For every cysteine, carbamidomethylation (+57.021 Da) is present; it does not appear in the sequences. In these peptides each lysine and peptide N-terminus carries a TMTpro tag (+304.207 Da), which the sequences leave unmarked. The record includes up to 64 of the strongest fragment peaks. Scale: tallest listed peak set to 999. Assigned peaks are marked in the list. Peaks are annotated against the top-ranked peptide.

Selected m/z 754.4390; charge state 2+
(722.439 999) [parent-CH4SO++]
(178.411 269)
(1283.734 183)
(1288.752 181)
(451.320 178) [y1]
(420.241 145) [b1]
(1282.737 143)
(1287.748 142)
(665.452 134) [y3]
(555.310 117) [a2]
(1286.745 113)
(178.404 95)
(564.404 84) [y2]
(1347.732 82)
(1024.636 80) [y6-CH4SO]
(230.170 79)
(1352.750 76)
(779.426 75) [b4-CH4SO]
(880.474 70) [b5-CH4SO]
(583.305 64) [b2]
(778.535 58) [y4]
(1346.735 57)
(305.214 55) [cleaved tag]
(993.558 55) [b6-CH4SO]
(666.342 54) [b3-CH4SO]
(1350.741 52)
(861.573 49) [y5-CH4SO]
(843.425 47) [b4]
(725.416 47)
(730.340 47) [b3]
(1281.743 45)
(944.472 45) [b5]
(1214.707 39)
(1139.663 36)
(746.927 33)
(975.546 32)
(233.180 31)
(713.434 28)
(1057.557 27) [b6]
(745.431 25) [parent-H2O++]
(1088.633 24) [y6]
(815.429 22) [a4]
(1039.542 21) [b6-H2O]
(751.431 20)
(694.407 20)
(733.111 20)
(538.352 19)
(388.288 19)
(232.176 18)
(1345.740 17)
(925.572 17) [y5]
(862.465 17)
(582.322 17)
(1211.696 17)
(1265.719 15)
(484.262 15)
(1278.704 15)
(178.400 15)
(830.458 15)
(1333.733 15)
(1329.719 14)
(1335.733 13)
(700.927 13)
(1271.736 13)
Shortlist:
1. DYM[Oxidation]ITLK, very high, 99%
Molecular formula: C56[13C]14H116N10[15N]4O19S
Error: +1.4 ppm
Matched intensity: 54%
Bonds covered: 6 of 6
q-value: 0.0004

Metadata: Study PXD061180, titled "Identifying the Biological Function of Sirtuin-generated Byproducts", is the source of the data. Organism: Homo sapiens. The sample: strain: HCT116; material: cell lysate; extract: soluble fraction after 48-58 °C heat gradient; multiplexed treatments: water control, O-acetyl-ADP-ribose, ADP-ribose, nicotinamide, NAD, AMP (1 mM each). enzyme=trypsin. Mass spectrometer: Orbitrap Fusion Lumos. Fragmentation method: HCD.